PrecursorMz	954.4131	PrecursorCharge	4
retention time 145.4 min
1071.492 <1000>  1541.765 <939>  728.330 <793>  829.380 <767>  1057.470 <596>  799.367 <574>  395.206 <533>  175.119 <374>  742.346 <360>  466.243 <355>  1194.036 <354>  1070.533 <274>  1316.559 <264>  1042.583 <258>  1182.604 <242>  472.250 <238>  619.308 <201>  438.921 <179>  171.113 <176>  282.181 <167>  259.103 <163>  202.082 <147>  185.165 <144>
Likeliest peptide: GDNRDAVAGSNMNEGGSYGIHYSYDLGGGASFEAGYR, 0.90
Modifications: none
Precursor error: -3.1 ppm
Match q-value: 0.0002
From protein: Outer membrane porin (SPO3430, Q5LMY2)
Measured neutral mass: 3813.623 Da
Peak annotations:
171.113: AV internal
175.119: y1
202.082: SN internal
259.103: a3
395.206: y3
466.243: y4
728.330: b7
742.346: y6
799.367: b8
829.380: y7
1057.470: b11
1071.492: y11

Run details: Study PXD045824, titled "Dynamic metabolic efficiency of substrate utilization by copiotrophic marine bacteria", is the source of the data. Species listed for the study: Alteromonas macleodii and Ruegeria pomeroyi DSS-3. The digesting enzyme was trypsin. For these measurements the instrument was Orbitrap Fusion.